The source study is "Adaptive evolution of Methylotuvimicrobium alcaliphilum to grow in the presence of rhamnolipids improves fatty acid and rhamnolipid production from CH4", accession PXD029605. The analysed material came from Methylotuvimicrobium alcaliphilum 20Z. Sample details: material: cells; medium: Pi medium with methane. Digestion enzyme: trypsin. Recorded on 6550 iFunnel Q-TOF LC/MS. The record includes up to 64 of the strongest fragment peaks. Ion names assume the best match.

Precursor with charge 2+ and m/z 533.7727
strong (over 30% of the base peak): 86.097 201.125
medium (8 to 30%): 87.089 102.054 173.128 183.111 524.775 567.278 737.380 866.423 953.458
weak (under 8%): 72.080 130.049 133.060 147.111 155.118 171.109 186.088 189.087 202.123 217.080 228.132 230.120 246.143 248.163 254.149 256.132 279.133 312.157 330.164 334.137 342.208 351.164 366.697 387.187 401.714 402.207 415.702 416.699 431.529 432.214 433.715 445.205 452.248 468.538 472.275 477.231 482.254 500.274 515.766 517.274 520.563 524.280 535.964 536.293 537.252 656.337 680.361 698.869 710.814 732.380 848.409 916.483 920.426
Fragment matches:
147.111 → y1 +K
248.163 → y2 +T
452.248 → y4 +GF
567.278 → y5 +D
680.361 → y6 +I
737.380 → y7 +G
866.423 → y8 +E
433.715 → y8++
953.458 → y9 +S
477.231 → y9++
201.125 → b2 +LS
330.164 → b3 +E
387.187 → b4 +G
500.274 → b5 +I
920.426 → b9
848.409 → y8-H2O
183.111 → b2-H2O
312.157 → b3-H2O
482.254 → b5-H2O
173.128 → a2
472.275 → a5
524.775 → precursor-H2O++
189.087 → internal SE-CO
217.080 → internal SE
86.097 → immonium L/I
102.054 → immonium E
Rank 1: LSEGIDGFTK
Chance of being right: 99%
Mods: none; Elemental formula: C47H75N11O17; Calculated mass: 1065.5342 Da; Explained intensity: 74%; Bonds covered: 8 of 9; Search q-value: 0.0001; Protein: Transaldolase (tal, G4T0K0); Location: 301-310; Precursor neutral mass: 1065.531 Da; Residues whose order the peaks leave open: G7-F8